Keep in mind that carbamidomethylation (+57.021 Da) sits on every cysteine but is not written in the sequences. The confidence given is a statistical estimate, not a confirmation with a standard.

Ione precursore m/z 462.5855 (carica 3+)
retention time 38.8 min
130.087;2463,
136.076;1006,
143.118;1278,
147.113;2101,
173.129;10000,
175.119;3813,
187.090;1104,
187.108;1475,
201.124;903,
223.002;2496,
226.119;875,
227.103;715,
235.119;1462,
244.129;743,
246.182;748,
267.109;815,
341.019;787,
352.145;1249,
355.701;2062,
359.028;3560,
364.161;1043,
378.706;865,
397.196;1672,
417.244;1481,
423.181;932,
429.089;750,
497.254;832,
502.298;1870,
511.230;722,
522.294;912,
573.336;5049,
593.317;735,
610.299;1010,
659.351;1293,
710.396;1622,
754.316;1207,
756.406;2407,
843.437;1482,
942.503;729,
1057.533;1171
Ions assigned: none made
Rank 1: unknown

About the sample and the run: This sample is of Cajanus cajan origin. Experimental condition: material: leaf. The digestion used trypsin. Instrument of acquisition: Q Exactive HF.